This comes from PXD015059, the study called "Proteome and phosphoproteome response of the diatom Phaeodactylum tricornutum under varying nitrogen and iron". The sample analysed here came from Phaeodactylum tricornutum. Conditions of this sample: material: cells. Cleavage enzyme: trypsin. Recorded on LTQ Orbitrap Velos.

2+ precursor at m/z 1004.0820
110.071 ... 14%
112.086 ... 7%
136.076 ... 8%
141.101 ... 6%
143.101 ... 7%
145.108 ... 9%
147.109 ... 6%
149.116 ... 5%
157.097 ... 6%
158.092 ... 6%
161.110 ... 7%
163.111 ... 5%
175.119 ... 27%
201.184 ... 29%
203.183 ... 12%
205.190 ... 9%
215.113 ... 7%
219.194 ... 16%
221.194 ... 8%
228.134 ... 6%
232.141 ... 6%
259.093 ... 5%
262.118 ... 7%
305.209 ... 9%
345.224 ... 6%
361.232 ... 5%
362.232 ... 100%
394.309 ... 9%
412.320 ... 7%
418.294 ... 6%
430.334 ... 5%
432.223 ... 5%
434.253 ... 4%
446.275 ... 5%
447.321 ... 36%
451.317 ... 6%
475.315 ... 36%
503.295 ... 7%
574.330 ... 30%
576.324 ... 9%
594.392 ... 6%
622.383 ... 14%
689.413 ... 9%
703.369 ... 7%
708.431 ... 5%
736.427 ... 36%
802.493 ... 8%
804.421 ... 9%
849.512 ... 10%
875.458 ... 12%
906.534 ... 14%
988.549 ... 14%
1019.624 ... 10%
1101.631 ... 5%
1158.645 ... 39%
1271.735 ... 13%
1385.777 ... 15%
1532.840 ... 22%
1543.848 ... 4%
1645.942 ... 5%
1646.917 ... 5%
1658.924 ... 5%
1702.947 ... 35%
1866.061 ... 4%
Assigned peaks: 112.086 -> R-NH3 immonium, 158.092 -> y1-NH3+, 175.119 -> y1+, 215.113 -> y2-NH3+, 228.134 -> int(NI), 232.141 -> y2+, 262.118 -> int(FN), 345.224 -> y3+, 362.232 -> b1+, 432.223 -> int(FNIG), 446.275 -> y4+, 447.321 -> a2+, 475.315 -> b2+, 503.295 -> y5+, 574.330 -> y6+, 594.392 -> a3+, 622.383 -> b3+, 703.369 -> y7+, 708.431 -> a4+, 736.427 -> b4+, 804.421 -> y8+, 849.512 -> b5+, 875.458 -> y9+, 906.534 -> b6+, 988.549 -> y10+, 1019.624 -> b7+, 1101.631 -> y11+, 1158.645 -> y12+, 1271.735 -> y13+, 1385.777 -> y14+, 1532.840 -> y15+, 1645.942 -> y16+
Sequence: (+304.21)-GIFNIGLLATEAGTLGR, 0.99
Modifications: an iTRAQ 8-plex tag on the N-terminus | Formula: C83[13C]7H151N24[15N]O26 | Monoisotopic mass: 2006.1467 Da | Mass error: +1.4 ppm | Explained intensity: 65% | Bonds covered: 16 of 16 | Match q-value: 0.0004 | Protein match: Major facilitator superfamily (MFS) profile domain-containing protein (PTTT1_LOCUS55408, A0A8J9X955) | Stretches of unproven order: none